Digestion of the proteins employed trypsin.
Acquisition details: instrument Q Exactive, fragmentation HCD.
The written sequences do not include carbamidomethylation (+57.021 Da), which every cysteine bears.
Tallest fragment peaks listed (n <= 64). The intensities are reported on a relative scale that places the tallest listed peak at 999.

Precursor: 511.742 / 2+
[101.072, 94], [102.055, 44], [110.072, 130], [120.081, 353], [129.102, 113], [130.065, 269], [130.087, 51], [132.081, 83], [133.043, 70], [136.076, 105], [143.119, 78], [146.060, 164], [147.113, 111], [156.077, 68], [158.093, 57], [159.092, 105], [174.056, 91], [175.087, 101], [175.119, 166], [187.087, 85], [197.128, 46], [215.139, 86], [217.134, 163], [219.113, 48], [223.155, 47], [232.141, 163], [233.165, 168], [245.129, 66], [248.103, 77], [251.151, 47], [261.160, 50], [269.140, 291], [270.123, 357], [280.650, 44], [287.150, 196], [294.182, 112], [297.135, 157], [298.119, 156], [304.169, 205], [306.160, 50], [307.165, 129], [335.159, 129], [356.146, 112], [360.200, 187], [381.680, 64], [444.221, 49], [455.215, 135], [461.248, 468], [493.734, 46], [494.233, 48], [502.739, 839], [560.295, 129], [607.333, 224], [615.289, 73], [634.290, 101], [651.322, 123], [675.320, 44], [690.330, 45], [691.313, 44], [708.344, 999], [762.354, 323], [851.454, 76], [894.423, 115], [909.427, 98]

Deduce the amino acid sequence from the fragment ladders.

The 2+ precursor at m/z 511.742 corresponds to a neutral mass of 1021.469 Da.

The y series goes from the C-terminus, and its starting value is water plus a proton (19.018):
y1 175.119: +156.101 = R
y2 232.141: +57.022 = G
y3 360.200: +128.059 = Q
y4 461.248: +101.048 = T
y5 651.322: +190.074 = W(+3.99)
y6 708.344: +57.022 = G
y7 894.423: +186.079 = W
The whole peptide (MH+) lies 128.05 above the last y ion, matching Q

The matched peptide reads QWGW(kyn)TQGR and has a calculated mass of 1021.473 Da.

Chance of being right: 90%
Assigned peaks:
ion	m/z
y1	175.12
y2	232.14
y3	360.20
y4	461.25
y5	651.32
y6	708.34
y7	894.42
y1-NH3	158.09
y4-NH3	444.22
y5-NH3	634.29
y6-H2O	690.33
y6-NH3	691.31
b2-H2O	297.14
b2-NH3	298.12
a1	101.07
a2	287.15
prec-H2O^2+	502.74
int GW(kyn)	248.10
Imm-W	159.09